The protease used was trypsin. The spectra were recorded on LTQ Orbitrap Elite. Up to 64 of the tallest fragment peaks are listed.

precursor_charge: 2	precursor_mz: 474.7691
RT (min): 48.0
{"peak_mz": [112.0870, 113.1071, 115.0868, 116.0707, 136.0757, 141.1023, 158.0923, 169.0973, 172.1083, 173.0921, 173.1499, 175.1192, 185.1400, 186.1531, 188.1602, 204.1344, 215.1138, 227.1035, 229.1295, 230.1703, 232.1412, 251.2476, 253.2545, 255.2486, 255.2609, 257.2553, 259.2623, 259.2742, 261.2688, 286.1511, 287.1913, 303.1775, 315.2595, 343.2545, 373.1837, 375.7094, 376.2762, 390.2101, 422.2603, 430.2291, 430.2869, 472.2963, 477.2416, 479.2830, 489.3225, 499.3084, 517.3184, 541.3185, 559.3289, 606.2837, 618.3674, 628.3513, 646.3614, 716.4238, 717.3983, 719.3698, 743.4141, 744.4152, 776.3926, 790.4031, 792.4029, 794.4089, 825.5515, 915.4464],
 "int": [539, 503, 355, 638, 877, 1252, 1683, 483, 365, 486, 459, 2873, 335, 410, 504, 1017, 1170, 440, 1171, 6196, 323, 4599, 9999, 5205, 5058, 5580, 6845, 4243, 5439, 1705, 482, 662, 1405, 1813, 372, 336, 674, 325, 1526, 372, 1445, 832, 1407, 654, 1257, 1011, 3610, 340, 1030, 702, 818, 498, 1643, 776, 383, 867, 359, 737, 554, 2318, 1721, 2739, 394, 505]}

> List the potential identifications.
(+229.16)-LESSAGR
Confidence: 99%

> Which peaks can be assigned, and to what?
112.0870 Imm-R-NH3, 158.0923 y1-NH3, 175.1192 y1, 215.1138 y2-NH3, 230.1703 intact tag, 232.1412 y2, 286.1511 y3-NH3, 303.1775 y3, 315.2595 a1, 343.2545 b1, 373.1837 y4-NH3, 390.2101 y4, 472.2963 b2, 477.2416 y5, 541.3185 b3-H2O, 559.3289 b3, 606.2837 y6, 618.3674 a4, 628.3513 b4-H2O, 646.3614 b4, 717.3983 b5